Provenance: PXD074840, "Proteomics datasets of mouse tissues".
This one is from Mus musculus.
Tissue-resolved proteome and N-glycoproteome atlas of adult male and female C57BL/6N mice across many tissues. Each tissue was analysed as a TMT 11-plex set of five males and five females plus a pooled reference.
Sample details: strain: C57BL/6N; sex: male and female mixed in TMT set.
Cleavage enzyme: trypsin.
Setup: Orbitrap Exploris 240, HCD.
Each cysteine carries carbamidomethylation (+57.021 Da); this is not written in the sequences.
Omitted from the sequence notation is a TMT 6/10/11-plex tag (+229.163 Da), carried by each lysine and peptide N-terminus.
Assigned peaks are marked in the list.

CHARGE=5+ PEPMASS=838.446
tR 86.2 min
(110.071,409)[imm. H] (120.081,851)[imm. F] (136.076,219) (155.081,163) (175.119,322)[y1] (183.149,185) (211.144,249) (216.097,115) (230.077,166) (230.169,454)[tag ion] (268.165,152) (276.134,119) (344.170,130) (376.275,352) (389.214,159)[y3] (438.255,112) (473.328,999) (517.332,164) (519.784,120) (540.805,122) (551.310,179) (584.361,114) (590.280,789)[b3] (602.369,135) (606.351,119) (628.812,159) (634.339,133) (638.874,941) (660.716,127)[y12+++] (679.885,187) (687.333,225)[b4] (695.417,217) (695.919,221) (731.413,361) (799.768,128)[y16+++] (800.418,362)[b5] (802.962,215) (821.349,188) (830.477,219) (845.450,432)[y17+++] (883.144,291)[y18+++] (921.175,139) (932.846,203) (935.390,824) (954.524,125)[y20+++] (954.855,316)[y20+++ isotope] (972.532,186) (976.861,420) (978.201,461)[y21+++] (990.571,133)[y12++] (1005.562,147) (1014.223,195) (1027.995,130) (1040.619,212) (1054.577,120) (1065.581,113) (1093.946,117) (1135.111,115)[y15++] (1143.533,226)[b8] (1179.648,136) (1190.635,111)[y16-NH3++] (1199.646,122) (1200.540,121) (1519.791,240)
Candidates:
  NMDPLNDNIATLLHQSSDKFVSELWKDVDR (90%)
Elemental formula: C176[13C]12H298N45[15N]3O57S
Matched intensity: 37%
Bonds covered: 13 of 29
Species: Mus musculus
Measured neutral mass: 4187.194 Da